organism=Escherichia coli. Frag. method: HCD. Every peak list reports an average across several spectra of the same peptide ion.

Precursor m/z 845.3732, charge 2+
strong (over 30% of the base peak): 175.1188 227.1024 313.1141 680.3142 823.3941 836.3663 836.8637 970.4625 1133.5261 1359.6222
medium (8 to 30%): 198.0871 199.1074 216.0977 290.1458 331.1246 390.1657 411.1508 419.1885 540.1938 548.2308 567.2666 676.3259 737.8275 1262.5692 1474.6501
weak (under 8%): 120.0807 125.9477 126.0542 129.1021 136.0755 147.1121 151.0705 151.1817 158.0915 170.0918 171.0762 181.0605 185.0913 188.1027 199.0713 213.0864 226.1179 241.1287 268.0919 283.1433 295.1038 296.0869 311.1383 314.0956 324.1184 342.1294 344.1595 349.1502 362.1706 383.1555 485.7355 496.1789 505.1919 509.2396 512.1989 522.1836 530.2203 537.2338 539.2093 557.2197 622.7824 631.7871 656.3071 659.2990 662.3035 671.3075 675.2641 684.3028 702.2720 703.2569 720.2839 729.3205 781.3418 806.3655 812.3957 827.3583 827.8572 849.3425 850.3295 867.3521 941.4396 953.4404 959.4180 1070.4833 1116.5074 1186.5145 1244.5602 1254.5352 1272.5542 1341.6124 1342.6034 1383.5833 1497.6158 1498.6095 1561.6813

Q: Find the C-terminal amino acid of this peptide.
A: R = arginine.

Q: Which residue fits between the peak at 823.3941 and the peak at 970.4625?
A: Delta = 147.0684; match: phenylalanine (F) (residue mass 147.0684).

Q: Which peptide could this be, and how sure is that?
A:
#1 QSDPEYFFKEEDR	0.99

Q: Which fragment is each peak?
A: 680.3142 (y10++) | 836.8637 (parent-NH3++) | 1359.6222 (y10) | 970.4625 (y7) | 836.3663 (parent-H2O++) | 823.3941 (y6) | 1133.5261 (y8) | 227.1024 (int(PE)) | 175.1188 (y1) | 313.1141 (b3-H2O) | 676.3259 (y5) | 548.2308 (y4) | 290.1458 (y2) | 540.1938 (b5-NH3) | 567.2666 (y8++) | 331.1246 (b3) | 390.1657 (int(PEY)) | 216.0977 (b2) | 1262.5692 (y9) | 419.1885 (y3) | 1474.6501 (y11) | 411.1508 (b4-NH3) | 198.0871 (b2-H2O) | 199.1074 (int(PE-CO)) | 737.8275 (y11++) | 199.0713 (b2-NH3) | 703.2569 (b6-NH3) | 188.1027 (a2) | 342.1294 (int(DPE)) | 136.0755 (imm. Y) | 314.0956 (b3-NH3) | 539.2093 (b5-H2O) | 781.3418 (y12++) | 631.7871 (y9++) | 537.2338 (int(PEYF)) | 1561.6813 (y12) | 671.3075 (y10-H2O++) | 120.0807 (imm. F) | 720.2839 (b6) | 557.2197 (b5) | 1498.6095 (b12-NH3) | 1342.6034 (y10-NH3) | 702.2720 (b6-H2O) | 213.0864 (int(DP)) | 485.7355 (y7++) | 283.1433 (int(YF-CO)) | 867.3521 (b7) | 850.3295 (b7-NH3) | 622.7824 (y9-H2O++) | 1497.6158 (b12-H2O) | 311.1383 (int(YF)) | 806.3655 (y6-NH3) | 953.4404 (y7-NH3) | 1244.5602 (y9-H2O) | 684.3028 (int(PEYFF)) | 849.3425 (b7-H2O) | 1341.6124 (y10-H2O) | 1116.5074 (y8-NH3) | 1383.5833 (b11-NH3) | 530.2203 (y4-H2O) | 812.3957 (int(PEYFFK)) | 158.0915 (y1-NH3) | 1254.5352 (b10-NH3) | 185.0913 (int(DP-CO)) | 505.1919 (int(DPEY)) | 659.2990 (y5-NH3) | 729.3205 (y11-NH3++) | 324.1184 (int(DPE-H2O))

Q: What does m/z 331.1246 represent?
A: That's b3 at m/z 331.1246, in other words the first 3 residues (QSD), charge 1+.

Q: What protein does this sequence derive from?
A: Tyrosine--tRNA ligase (tyrS, P0AGJ9), residues 391 to 403.

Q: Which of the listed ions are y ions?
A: y1, y2, y3, y4, y5, y6, y7, y8, y9, y10, y11 and y12.